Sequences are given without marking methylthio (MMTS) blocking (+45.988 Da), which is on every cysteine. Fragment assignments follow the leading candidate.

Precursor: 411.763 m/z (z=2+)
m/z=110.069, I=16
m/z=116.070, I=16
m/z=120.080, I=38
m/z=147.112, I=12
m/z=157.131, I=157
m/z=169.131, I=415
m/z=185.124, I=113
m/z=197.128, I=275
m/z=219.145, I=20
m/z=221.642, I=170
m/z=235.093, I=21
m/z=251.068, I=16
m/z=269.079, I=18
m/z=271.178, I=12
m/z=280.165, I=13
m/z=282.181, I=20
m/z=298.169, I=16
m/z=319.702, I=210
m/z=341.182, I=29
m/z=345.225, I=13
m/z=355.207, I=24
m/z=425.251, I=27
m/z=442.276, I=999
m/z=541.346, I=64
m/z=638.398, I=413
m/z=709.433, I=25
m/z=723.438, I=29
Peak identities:
* 345.225 = y3 +LGR
* 442.276 = y4 +P
* 221.642 = y4++
* 541.346 = y5 +V
* 271.178 = y5++
* 638.398 = y6 +P
* 319.702 = y6++
* 709.433 = y7 +A
* 282.181 = b3 +LAP
* 425.251 = y4-NH3
* 157.131 = a2
* 197.128 = internal-PV
Interpretation: LAPVPLGR (0.99)
PTMs: none
Elemental formula: C38H67N11O9
Matched intensity: 75%
Bond coverage: 5 of 7
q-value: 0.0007
Organism: Heligmosomoides polygyrus

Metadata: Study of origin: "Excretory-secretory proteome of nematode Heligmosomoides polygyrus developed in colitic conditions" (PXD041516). Source species: Heligmosomoides polygyrus bakeri. Sample details: material: excretory-secretory products; time: L4 stage (6 days post infection). Digestion of the proteins employed trypsin. Instrument of acquisition: LTQ Orbitrap Elite.